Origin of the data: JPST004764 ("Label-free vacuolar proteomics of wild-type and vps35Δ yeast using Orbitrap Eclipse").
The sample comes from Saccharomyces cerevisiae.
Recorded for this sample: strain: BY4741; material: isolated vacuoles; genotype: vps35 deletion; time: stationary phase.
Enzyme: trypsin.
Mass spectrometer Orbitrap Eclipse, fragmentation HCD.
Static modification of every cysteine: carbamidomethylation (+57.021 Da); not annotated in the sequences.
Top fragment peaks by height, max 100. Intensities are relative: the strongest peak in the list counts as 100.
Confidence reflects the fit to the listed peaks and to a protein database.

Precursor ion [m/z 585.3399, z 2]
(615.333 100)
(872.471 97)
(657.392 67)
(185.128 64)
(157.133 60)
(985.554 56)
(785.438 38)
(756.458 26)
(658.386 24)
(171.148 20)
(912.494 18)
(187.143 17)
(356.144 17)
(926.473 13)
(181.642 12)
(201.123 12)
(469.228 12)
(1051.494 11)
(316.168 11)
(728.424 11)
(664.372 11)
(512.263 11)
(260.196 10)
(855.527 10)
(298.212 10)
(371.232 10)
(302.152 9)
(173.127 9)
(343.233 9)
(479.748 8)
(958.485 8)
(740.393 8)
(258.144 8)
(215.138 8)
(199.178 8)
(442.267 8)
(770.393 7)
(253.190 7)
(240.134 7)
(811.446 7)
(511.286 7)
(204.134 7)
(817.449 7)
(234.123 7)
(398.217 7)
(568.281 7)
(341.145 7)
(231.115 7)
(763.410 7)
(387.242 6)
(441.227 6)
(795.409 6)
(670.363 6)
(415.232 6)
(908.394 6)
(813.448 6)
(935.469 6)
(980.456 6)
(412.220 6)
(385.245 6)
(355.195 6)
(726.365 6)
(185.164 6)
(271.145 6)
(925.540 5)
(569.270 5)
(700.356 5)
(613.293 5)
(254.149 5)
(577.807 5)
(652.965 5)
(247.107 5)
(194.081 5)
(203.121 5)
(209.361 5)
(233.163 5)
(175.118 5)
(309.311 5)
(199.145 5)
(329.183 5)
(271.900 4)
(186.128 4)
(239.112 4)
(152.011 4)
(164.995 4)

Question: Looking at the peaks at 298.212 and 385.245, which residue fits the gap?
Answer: Here the gap is 87.033, a match for serine (S) with its residue mass of 87.032.

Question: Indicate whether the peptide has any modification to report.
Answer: Negative.

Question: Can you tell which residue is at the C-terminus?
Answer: The residue is lysine (K).

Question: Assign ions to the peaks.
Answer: y2 +IK at 260.196, y5 +PEE at 615.333, y6 +I at 728.424, y7 +G at 785.438, y8 +S at 872.471, y9 +L at 985.554, b2 +AL at 185.128, b3 +L at 298.212, b4 +S at 385.245, b5 +G at 442.267, y3-H2O at 371.232, a2 at 157.133, LS-CO internal at 173.127, LS internal at 201.123, LSG-H2O internal at 240.134, LSG internal at 258.144, SGIP internal at 355.195, PEE internal at 356.144, IPEE internal at 469.228

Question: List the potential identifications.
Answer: ALLSGIPEEIK
Probability correct: 99%